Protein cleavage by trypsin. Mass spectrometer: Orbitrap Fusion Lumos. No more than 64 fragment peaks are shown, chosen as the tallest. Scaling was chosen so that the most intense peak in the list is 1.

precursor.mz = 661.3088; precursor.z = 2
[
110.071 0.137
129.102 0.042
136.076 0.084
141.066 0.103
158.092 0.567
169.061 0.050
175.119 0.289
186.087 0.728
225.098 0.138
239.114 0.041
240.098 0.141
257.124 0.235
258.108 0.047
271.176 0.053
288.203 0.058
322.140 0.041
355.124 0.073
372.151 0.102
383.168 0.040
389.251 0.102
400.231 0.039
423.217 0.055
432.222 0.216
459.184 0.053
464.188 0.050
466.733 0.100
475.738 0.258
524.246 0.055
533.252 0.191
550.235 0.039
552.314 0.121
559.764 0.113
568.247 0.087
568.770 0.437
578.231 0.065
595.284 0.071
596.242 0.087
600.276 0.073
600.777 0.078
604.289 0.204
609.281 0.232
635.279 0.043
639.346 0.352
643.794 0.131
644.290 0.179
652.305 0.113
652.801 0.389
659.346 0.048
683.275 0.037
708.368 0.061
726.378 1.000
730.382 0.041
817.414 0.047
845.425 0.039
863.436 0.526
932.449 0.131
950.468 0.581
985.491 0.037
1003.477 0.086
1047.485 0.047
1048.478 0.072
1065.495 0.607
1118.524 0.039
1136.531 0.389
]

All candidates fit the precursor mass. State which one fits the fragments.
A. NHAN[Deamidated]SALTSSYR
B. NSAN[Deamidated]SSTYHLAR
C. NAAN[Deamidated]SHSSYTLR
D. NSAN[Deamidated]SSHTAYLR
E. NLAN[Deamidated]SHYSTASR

C
A count of matched b and y ions gives 4 for A, 2 for B, 21 for C, 3 for D and 2 for E.

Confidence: confident, 99%
Peak identities: 110.071 [Imm-H], 136.076 [Imm-Y], 158.092 [a2], 169.061 [b2-NH3], 175.119 [y1], 186.087 [b2], 225.098 [internal SH], 239.114 [b3-H2O], 240.098 [b3-NH3], 257.124 [b3], 258.108 [internal AAN[Deamidated]], 271.176 [y2-NH3], 288.203 [y2], 355.124 [b4-NH3], 372.151 [b4], 389.251 [y3], 423.217 [y7-H2O++], 432.222 [y7++], 459.184 [b5], 466.733 [y8-H2O++], 475.738 [y8++], 524.246 [y9-H2O++], 533.252 [y9++], 552.314 [y4], 559.764 [y10-H2O++], 568.247 [a6], 568.770 [y10++], 578.231 [b6-H2O], 595.284 [y11-H2O++], 596.242 [b6], 604.289 [y11++], 639.346 [y5], 652.305 [p-H2O++], 652.801 [p-NH3++], 683.275 [b7], 708.368 [y6-H2O], 726.378 [y6], 845.425 [y7-H2O], 863.436 [y7], 932.449 [y8-H2O], 950.468 [y8], 1047.485 [y9-H2O], 1048.478 [y9-NH3], 1065.495 [y9], 1118.524 [y10-H2O], 1136.531 [y10]